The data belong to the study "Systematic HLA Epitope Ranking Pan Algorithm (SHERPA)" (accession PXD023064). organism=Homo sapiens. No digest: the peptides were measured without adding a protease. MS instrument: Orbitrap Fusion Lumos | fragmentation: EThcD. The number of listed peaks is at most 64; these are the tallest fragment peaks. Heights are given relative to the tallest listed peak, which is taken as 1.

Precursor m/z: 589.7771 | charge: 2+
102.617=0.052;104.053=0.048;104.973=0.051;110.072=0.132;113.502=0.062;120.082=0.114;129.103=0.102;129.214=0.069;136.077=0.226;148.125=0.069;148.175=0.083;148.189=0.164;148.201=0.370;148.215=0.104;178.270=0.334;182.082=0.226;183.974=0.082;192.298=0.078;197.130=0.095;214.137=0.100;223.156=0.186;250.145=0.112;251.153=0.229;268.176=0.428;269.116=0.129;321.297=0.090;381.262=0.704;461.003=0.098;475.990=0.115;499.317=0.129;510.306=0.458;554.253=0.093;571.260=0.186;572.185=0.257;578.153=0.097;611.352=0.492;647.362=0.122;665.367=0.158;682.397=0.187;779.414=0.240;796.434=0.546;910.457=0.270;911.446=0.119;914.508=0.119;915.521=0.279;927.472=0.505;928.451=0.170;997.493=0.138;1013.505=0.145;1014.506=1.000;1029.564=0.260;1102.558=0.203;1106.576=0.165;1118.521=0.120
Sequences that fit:
- HIIETANMSY (0.99)
PTMs: none | Molecular formula: C51H79N13O17S | Calculated mass: 1177.5438 Da | Protein match: NADH-ubiquinone oxidoreductase chain 5 (MT-ND5, P03915) | Location: 394-403 | Organism: Homo sapiens | Precursor neutral mass: 1177.540 Da
Ions assigned: 104.05 [imm M]; 110.07 [imm H]; 136.08 [imm Y]; 182.08 [y1]; 223.16 [a2]; 251.15 [b2]; 268.18 [c2]; 269.12 [y2]; 381.26 [c3]; 510.31 [c4]; 611.35 [c5]; 647.36 [b6-18]; 665.37 [b6]; 682.40 [c6]; 779.41 [b7]; 796.43 [c7]; 910.46 [b8]; 927.47 [c8]; 997.49 [b9]; 1013.51 [c9-1]; 1014.51 [c9]